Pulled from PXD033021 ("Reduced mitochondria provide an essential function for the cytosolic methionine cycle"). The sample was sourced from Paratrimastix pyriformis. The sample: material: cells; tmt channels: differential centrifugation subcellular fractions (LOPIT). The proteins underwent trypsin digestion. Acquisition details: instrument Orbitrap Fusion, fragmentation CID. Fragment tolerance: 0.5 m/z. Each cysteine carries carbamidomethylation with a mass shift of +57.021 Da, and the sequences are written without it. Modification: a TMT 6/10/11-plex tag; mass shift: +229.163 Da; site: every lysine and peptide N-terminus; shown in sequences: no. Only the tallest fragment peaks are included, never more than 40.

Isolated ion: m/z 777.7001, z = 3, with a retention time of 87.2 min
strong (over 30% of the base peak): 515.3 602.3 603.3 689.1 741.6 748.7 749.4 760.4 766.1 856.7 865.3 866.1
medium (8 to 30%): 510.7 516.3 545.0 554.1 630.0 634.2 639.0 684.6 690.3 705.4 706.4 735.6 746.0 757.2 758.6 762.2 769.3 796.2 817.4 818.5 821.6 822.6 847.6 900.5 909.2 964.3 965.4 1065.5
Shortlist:
1) YLQAAADGSCTFQSSPNER, probability 0.99
Matched intensity: 49%
Cleavages seen: 9 of 18
From protein: Fascin-like domain-containing protein (PAPYR_8497, A0ABQ8UF56)
Location: 282-300
Neutral mass: 2330.078 Da
Residues the ladder does not order: Y1-A4, D7-S9, P16-R19
Matched peaks: {"y5": 602.3, "y4": 515.3, "y6": 689.1, "b14^2": 865.3, "y5 M+1": 603.3, "b14-H2O^2": 856.7, "y6 M+1": 690.3, "b4": 705.4, "b6": 847.6, "y7": 817.4, "b9^2": 554.1, "y4 M+1": 516.3, "b3 or b10^2": 634.2, "b9-H2O^2": 545.0, "b4 M+1": 706.4, "b11^2": 684.6, "y7 M+1": 818.5, "y8": 964.3, "b15^2": 909.2, "y9": 1065.5}